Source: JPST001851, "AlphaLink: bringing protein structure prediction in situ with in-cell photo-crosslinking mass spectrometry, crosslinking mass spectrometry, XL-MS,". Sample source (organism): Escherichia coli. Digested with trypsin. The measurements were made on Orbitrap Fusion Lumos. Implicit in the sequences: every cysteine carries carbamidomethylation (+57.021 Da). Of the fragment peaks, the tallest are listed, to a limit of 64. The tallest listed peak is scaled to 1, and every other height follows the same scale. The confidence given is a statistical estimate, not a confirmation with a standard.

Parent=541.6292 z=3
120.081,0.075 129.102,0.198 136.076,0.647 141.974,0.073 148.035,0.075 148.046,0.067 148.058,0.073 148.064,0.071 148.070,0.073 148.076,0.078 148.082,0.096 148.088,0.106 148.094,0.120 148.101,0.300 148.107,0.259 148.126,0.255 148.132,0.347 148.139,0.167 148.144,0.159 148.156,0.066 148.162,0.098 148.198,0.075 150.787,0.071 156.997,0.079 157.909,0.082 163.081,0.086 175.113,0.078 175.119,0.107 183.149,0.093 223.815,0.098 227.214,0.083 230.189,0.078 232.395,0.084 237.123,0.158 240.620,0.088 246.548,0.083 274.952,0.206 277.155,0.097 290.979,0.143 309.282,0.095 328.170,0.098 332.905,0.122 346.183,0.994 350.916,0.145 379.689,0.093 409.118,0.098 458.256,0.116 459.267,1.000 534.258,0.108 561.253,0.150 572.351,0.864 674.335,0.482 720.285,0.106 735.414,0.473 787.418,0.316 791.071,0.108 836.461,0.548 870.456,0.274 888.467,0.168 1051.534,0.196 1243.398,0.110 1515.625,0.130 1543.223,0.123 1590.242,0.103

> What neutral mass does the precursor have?
The value is 1621.866 Da, the product of (m/z − 1.00728) and 3.

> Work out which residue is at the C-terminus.
Arginine, i.e. R.

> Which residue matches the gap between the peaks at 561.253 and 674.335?
A difference of 113.082 is observed; it matches leucine or isoleucine (L/I), residue mass 113.084.

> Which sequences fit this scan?
SKTDELITYLIGNR, probability 0.99

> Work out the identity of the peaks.
459.267 (y4), 346.183 (y3), 572.351 (y5), 136.076 (Y immonium), 836.461 (y7), 674.335 (b6), 735.414 (y6), 787.418 (b7), 870.456 (b8-H2O), 1051.534 (b9), 888.467 (b8), 561.253 (b5), 175.119 (y1), 328.170 (y3-H2O), 277.155 (internal YL)

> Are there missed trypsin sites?
1 (after K2).

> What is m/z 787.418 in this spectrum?
The annotation at m/z 787.418 is b7, which stands for the first 7 residues (SKTDELI), charge 1+.

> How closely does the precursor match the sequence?
Computed m/z 541.6298, giving -1.1 ppm error.